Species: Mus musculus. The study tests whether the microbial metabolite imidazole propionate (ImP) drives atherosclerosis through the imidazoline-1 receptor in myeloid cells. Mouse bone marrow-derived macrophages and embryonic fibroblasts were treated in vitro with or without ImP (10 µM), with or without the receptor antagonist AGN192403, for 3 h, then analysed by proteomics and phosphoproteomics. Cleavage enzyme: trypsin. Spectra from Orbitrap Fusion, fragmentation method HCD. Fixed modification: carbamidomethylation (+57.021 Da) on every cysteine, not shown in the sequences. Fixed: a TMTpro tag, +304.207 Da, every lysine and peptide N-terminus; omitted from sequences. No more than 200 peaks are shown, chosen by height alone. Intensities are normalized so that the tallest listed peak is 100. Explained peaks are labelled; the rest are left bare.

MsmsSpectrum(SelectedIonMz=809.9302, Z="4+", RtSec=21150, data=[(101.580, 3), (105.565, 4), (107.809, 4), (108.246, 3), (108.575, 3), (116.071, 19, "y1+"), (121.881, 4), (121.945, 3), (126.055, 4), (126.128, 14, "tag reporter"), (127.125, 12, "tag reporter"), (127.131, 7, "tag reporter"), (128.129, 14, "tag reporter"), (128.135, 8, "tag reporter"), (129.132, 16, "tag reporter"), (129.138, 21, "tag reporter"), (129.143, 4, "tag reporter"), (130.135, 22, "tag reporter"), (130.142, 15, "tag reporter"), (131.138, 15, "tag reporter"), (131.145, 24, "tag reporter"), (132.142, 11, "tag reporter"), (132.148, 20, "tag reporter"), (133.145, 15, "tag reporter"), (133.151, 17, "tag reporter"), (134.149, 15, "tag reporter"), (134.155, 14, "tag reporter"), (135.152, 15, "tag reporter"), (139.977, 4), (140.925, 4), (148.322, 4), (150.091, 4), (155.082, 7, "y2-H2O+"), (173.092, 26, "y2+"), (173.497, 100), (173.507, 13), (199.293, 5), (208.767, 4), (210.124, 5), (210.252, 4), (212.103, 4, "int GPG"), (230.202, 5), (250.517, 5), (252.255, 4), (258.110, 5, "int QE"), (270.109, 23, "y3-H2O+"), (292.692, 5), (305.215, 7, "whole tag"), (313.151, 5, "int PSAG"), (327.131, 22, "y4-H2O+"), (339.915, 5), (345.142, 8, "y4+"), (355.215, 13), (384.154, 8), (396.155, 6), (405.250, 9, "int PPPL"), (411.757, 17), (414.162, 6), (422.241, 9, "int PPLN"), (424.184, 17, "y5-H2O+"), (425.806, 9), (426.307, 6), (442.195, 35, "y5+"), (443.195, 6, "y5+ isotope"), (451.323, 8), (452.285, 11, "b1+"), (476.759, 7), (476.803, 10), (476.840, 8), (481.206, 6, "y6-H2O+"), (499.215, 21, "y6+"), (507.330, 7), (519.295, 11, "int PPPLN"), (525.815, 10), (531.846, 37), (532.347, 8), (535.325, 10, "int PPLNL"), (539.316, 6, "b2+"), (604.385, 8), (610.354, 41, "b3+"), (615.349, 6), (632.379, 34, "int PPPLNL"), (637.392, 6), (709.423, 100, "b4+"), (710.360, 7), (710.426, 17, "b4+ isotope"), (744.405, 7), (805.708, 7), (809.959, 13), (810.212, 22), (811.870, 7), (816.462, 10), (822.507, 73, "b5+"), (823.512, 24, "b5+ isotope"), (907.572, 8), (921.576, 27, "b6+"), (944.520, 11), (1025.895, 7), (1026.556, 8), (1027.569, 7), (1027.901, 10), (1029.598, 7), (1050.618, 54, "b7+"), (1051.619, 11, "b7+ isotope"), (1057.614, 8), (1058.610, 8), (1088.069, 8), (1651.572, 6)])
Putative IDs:
  FSAVLVEPPPLNLPSAGLSSQELSGPGDGP, highly likely
Chemical formula: C139[13C]7H231N33[15N]2O47
Error: -0.6 ppm
Intensity explained: 63%
Bonds covered: 12 of 29
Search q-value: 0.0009
Protein's organism: Mus musculus